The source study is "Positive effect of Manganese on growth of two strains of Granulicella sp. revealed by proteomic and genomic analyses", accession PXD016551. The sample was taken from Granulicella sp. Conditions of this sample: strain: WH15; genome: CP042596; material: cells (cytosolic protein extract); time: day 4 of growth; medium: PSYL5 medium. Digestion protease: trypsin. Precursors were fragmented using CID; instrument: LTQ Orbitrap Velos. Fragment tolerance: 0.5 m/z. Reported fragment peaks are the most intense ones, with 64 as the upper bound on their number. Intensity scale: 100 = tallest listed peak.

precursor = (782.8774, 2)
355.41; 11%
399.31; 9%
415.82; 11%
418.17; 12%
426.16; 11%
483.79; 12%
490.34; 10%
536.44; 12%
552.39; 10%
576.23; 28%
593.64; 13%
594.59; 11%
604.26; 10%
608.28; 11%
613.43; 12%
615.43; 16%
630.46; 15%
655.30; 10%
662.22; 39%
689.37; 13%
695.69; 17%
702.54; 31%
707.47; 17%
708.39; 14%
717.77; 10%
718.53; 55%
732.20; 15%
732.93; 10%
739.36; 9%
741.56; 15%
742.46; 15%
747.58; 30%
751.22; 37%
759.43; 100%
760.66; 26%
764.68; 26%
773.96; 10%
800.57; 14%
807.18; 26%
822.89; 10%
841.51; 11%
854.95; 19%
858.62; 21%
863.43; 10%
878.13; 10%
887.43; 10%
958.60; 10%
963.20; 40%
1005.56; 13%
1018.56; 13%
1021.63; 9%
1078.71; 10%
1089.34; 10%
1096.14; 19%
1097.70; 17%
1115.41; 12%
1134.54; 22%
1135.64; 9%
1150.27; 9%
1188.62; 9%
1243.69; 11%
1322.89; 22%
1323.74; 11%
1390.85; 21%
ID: IEGMEM[+15.9949]VGNTQAIR
Chance of being right: 95%
PTMs: oxidation on M6
Calculated mass: 1563.7385 Da
Explained intensity: 34%
Backbone bonds with an ion: 8 of 13
Neutral mass: 1563.740 Da
Order not fixed by the main ion series: I1-E2, G3-M4, N9-T10, Q11-I13
Marked peaks: y6 (702.54), y7 (759.43), y8 (858.62), y9 (1005.56), y10 (1134.54), y12 (1322.89), y12++ (662.22), b6 (707.47), b8 (863.43), b10 (1078.71), b13 (1390.85), y7-H2O (741.56), b6-H2O (689.37), b11-H2O (1188.62), p-H2O++ (773.96), y10 iso1 (1135.64), y12 iso1 (1323.74)